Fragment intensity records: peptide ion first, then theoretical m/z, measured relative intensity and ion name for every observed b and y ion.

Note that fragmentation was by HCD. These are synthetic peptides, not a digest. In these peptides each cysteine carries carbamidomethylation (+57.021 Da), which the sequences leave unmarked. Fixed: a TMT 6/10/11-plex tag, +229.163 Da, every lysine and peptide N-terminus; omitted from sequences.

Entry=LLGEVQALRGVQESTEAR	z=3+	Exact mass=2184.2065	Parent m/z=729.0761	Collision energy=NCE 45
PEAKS
(175.119,79.0) y1
(246.156,100.0) y2
(282.143,1.0) y5^2+
(343.254,53.0) b1
(375.199,6.0) y3
(456.338,23.0) b2
(476.246,6.0) y4
(513.360,23.0) b3
(563.278,24.0) y5
(566.789,1.0) y10^2+
(605.379,5.0) b9^2+
(623.331,2.0) y11^2+
(633.890,3.0) b10^2+
(642.402,97.0) b4
(658.849,2.0) y12^2+
(683.424,5.0) b11^2+
(692.321,9.0) y6
(741.471,31.0) b5
(747.454,7.0) b12^2+
(772.413,6.0) y14^2+
(811.975,6.0) b13^2+
(820.380,11.0) y7
(855.491,4.0) b14^2+
(865.445,4.0) y16^2+
(869.529,20.0) b6
(919.448,5.0) y8
(921.987,4.0) y17^2+
(940.567,12.0) b7
(970.536,2.0) b16^2+
(976.469,29.0) y9
(1006.055,2.0) b17^2+
(1053.651,4.0) b8
//

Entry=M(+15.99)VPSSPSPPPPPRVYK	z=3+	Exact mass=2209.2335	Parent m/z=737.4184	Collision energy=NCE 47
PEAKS
(376.276,65.0) y1
(377.206,100.0) b1
(476.274,50.0) b2
(494.811,13.0) y6^2+
(539.339,42.0) y2
(543.337,26.0) y7^2+
(591.863,70.0) y8^2+
(638.407,29.0) y3
(640.390,69.0) y9^2+
(660.359,9.0) b4
(683.906,10.0) y10^2+
(732.432,15.0) y11^2+
(747.391,17.0) b5
(775.948,13.0) y12^2+
(867.991,7.0) y14^2+
(891.561,13.0) y5
(988.614,23.0) y6
(1085.667,56.0) y7
(1182.720,45.0) y8
(1279.772,34.0) y9
(1463.857,12.0) y11
//

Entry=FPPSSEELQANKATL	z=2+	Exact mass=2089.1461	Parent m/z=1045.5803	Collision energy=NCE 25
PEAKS
(377.239,63.0) b1
(474.291,5.0) b2
(661.445,3.0) y4
(775.488,3.0) y5
(808.938,3.0) y13^2+
(846.525,5.0) y6
(857.465,100.0) y14^2+
(874.451,2.0) b6
(893.991,10.0) b12^2+
(929.509,13.0) b13^2+
(974.583,3.0) y7
(980.033,11.0) b14^2+
(1003.493,4.0) b7
(1087.667,4.0) y8
(1216.710,2.0) y9
(1244.636,2.0) b9
(1616.869,2.0) y13
(1713.922,14.0) y14
//

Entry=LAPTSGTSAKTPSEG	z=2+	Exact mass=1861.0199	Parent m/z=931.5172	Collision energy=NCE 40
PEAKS
(292.114,2.0) y3
(343.254,100.0) b1
(389.167,8.0) y4
(414.291,68.0) b2
(490.214,2.0) y5
(511.344,2.0) b3
(612.392,5.0) b4
(686.914,11.0) b10^2+
(699.424,4.0) b5
(737.438,4.0) b11^2+
(756.445,3.0) b6
(829.480,3.0) b13^2+
(847.472,6.0) y6
(857.493,3.0) b7
(918.509,4.0) y7
(944.525,4.0) b8
(1005.541,3.0) y8
(1015.562,4.0) b9
(1106.589,1.0) y9
(1163.611,2.0) y10
(1250.643,2.0) y11
(1351.690,1.0) y12
(1448.743,4.0) y13
(1519.780,2.0) y14
//

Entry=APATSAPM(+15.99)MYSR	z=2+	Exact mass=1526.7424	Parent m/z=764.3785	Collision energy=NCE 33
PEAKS
(175.119,11.0) y1
(262.151,2.0) y2
(301.207,100.0) b1
(398.260,2.0) b2
(425.214,2.0) y3
(469.297,4.0) b3
(556.255,2.0) y4
(570.345,5.0) b4
(614.278,3.0) y11^2+
(657.377,6.0) b5
(728.414,21.0) b6
(800.343,5.0) y6
(871.380,1.0) y7
(958.412,3.0) y8
(972.502,2.0) b8
(1059.460,2.0) y9
(1103.543,2.0) b9
(1130.497,1.0) y10
(1227.550,23.0) y11
//

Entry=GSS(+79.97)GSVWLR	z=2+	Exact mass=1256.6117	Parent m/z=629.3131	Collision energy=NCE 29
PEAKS
(175.119,100.0) y1
(287.192,14.0) b1
(288.203,28.0) y2
(374.224,8.0) b2
(474.282,40.0) y3
(486.221,6.0) y8^2+
(541.222,7.0) b3
(573.351,13.0) y4
(660.383,5.0) y5
(685.276,9.0) b5
(717.404,64.0) y6
(784.344,14.0) b6
(970.423,12.0) b7
(971.435,8.0) y8
(1083.507,10.0) b8
//

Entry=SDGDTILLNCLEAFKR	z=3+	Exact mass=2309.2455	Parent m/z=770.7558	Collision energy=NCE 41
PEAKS
(175.119,42.0) y1
(266.692,2.0) y2^2+
(317.202,14.0) b1
(340.226,2.0) y3^2+
(375.745,21.0) y4^2+
(432.229,45.0) b2
(440.266,3.0) y5^2+
(489.251,8.0) b3
(496.808,4.0) y6^2+
(532.377,6.0) y2
(576.823,4.0) y7^2+
(604.278,89.0) b4
(633.845,7.0) y8^2+
(679.445,6.0) y3
(690.387,4.0) y9^2+
(705.325,100.0) b5
(746.929,6.0) y10^2+
(750.482,19.0) y4
(803.471,2.0) y11^2+
(818.409,76.0) b6
(853.995,4.0) y12^2+
(879.525,12.0) y5
(931.493,41.0) b7
(940.019,3.0) y14^2+
(992.609,9.0) y6
(997.533,3.0) y15^2+
(1044.578,9.0) b8
(1068.574,5.0) b15^2+
(1152.640,9.0) y7
(1158.620,5.0) b9
(1266.683,16.0) y8
(1379.767,12.0) y9
(1492.851,7.0) y10
(1605.935,1.0) y11
//

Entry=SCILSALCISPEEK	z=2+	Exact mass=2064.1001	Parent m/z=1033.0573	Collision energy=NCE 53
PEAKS
(317.202,60.0) b1
(376.276,14.0) y1
(477.233,100.0) b2
(505.318,6.0) y2
(590.317,36.0) b3
(634.361,2.0) y3
(703.401,22.0) b4
(731.414,4.0) y4
(790.433,17.0) b5
(818.446,1.0) y5
(861.470,5.0) b6
//

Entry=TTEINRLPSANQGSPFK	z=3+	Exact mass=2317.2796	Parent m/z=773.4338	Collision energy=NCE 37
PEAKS
(310.702,14.9) y3^2+
(331.218,21.3) b1
(376.276,62.7) y1
(432.266,9.6) b2
(472.772,31.9) b6^2+
(523.344,17.0) y2
(529.314,5.3) b7^2+
(561.308,51.1) b3
(577.840,3.2) b8^2+
(620.397,100.0) y3
(631.341,5.3) y10^2+
(656.875,4.3) b10^2+
(674.392,28.7) b4
(707.429,22.3) y4
(713.896,11.7) b11^2+
(764.450,54.2) y5
(765.933,4.3) y12^2+
(777.925,10.6) b12^2+
(788.435,14.9) b5
(806.436,20.2) b13^2+
(822.955,4.3) y13^2+
(849.952,26.6) b14^2+
(879.497,14.9) y14^2+
(892.509,10.6) y6
(898.479,3.2) b15^2+
(944.018,7.4) y15^2+
(944.536,14.9) b6
(972.013,9.6) b16^2+
(994.542,21.3) y16^2+
(1006.552,10.6) y7
(1077.589,4.3) y8
(1164.621,4.3) y9
(1261.674,24.5) y10
(1312.742,4.3) b10
(1374.758,6.4) y11
(1426.785,5.3) b11
(1611.865,3.2) b13
(1698.897,5.3) b14
//

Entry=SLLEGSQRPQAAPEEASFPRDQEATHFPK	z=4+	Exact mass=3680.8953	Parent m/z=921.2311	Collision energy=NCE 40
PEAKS
(317.202,24.0) b1
(376.276,30.7) y1
(430.286,14.7) b2
(473.328,100.0) y2
(543.370,13.3) b3
(550.817,10.7) b8^2+
(620.397,18.7) y3
(672.413,22.7) b4
(698.891,5.3) b11^2+
(729.434,9.3) b5
(734.409,10.7) b12^2+
(757.456,4.0) y4
(816.466,10.7) b6
(832.761,5.3) b21^3+
(847.457,6.7) b14^2+
(875.447,5.3) b22^3+
(911.978,13.3) b15^2+
(918.461,5.3) b23^3+
(929.541,5.3) y6
(930.484,10.7) y14^2+
(944.525,8.0) b7
(947.497,8.0) b16^2+
(991.013,13.3) b17^2+
(1021.509,10.7) b26^3+
(1064.547,10.7) b18^2+
(1108.053,8.0) y17^2+
(1122.574,6.7) y28^3+
(1143.571,6.7) y18^2+
(1248.638,6.7) b21^2+
//